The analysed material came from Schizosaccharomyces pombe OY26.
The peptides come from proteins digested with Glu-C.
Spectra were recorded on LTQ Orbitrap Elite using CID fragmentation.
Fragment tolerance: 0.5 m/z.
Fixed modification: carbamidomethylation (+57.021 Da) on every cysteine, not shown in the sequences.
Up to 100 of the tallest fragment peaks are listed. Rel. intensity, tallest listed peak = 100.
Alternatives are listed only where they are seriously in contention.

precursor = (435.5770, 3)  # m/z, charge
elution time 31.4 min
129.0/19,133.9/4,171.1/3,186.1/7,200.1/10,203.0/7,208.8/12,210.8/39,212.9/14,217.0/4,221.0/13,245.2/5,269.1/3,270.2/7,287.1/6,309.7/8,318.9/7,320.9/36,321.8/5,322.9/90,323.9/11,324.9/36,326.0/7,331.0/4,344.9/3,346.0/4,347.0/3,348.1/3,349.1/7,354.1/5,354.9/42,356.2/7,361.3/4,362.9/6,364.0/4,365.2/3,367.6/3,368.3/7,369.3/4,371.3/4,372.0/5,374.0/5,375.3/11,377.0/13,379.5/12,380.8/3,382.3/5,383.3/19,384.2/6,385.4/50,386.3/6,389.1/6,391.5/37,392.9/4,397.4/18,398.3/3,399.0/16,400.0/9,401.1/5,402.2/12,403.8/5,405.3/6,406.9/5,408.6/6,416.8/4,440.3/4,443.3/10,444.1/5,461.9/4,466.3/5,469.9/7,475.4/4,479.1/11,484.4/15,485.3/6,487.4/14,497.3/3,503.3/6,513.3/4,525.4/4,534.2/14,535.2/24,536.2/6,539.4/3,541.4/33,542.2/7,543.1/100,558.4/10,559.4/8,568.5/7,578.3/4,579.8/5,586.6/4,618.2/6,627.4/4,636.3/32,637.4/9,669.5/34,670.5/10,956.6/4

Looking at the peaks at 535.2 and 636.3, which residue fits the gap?
A difference of 101.1 is observed; it matches threonine (T), residue mass 101.0.

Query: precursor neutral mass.
Evaluating 3 × (m/z − 1.00728) gives 1303.709 Da.

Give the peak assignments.
221.0 = y2 +SD, 210.8 = y4++ +AK, 535.2 = y5 +D, 636.3 = y6 +T, 270.2 = b2 +RL, 383.3 = b3 +I, 484.4 = b4 +T, 541.4 = b5 +G, 669.5 = b6 +K, 443.3 = b8++ +TD, 956.6 = b9 +A, 479.1 = b9++, 543.1 = b10++ +K, 391.5 = b11+++ +S, 466.3 = b4-H2O, 377.0 = b7-H2O++, 402.2 = y4-H2O or y8-H2O++, 384.2 = b3 13C, 485.3 = b4 13C, 536.2 = y5 13C, 542.2 = b5 13C, 637.4 = y6 13C, 670.5 = b6 13C

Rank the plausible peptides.
- RLITGKTDAKSD [99%]

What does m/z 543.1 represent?
The ion at m/z 543.1 is b10++, corresponding to the first 10 residues (RLITGKTDAK), charge 2+.

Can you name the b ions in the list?
b2, b3, b4, b5, b6, b8, b9, b10 and b11.